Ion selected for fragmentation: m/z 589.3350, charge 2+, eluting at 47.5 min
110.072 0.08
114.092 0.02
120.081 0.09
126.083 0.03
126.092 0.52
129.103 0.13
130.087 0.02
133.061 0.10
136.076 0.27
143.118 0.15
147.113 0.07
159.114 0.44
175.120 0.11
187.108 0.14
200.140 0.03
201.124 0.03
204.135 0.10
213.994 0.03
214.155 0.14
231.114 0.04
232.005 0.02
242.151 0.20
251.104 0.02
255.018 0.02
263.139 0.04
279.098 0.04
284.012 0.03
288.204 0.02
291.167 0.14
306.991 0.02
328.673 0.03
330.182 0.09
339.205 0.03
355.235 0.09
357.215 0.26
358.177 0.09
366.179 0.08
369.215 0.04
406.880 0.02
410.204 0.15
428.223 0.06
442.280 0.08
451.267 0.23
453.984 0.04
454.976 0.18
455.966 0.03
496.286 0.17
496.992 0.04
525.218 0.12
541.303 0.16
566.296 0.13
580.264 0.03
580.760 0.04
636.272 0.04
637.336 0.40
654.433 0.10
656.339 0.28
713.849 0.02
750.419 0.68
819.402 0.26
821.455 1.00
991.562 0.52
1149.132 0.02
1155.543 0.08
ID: SVK(+42.01)ALADYIR
P(correct): 0.99
Also possible: nothing close
PTMs: acetylation on K3
Chemical formula: C53H88N14O16
Intensity explained: 64%
Backbone bonds with an ion: 8 of 9
Protein: Endoplasmic reticulum resident protein 44 (ERP44, Q9BS26)
Protein positions: 128-137
Species: Homo sapiens
Residues the ladder does not order: S1-V2
Interpreted peaks: 175.120 = y1, 288.204 = y2, 451.267 = y3, 566.296 = y4, 637.336 = y5, 750.419 = y6, 821.455 = y7, 991.562 = y8, 496.286 = y8++, 187.108 = b2, 357.215 = b3, 339.205 = b3-H2O, 159.114 = a2, 214.155 = int(K(+42.01)A-CO), 242.151 = int(K(+42.01)A), 251.104 = int(DY-CO), 279.098 = int(DY), 355.235 = int(K(+42.01)AL), 126.092 = immonium K(ac)-NH3, 136.076 = immonium Y, 143.118 = immonium K(ac)

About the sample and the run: The sample derives from Homo sapiens. Proteins were digested with trypsin. Fragmented by HCD.